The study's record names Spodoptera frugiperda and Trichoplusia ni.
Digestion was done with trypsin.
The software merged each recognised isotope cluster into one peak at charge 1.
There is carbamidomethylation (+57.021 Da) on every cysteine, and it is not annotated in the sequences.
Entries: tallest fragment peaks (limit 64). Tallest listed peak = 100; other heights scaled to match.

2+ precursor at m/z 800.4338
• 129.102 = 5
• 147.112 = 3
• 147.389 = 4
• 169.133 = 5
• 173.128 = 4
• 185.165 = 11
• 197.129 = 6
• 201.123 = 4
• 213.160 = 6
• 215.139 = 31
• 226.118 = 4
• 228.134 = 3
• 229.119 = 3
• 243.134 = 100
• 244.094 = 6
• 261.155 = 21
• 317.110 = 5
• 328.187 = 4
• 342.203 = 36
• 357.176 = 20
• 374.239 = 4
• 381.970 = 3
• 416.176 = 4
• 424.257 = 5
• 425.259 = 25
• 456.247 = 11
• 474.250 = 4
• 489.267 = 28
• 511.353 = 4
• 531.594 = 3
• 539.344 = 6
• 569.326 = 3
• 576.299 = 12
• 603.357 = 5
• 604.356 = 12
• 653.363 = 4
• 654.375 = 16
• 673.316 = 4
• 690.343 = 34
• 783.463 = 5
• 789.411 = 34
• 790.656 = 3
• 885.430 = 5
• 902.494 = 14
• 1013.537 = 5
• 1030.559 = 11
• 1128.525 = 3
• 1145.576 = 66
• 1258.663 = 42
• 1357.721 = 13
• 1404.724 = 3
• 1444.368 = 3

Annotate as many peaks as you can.
y1-H2O 129.102, y1 147.112, int VI-CO 185.165, int EV-CO 201.123, int VI 213.160, a2 215.139, int IN 228.134, int EV 229.119, b2 243.134, int DQ 244.094, y2 261.155, int NSD 317.110, int VID 328.187, b3 342.203, int IDQ 357.176, y3 374.239, int VNSD 416.176, int VIDQ 456.247, y4 489.267, y5 576.299, y6-NH3 673.316, y6 690.343, y7 789.411, y8 902.494, y9 1030.559, y10 1145.576, y11 1258.663, y12 1357.721

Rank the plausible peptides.
1) IEVIDQLVNSDINK [0.99]

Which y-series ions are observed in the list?
y1, y2, y3, y4, y5, y6, y7, y8, y9, y10, y11 and y12.

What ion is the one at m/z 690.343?
That's y6 at m/z 690.343, in other words the last 6 residues (NSDINK), charge 1+.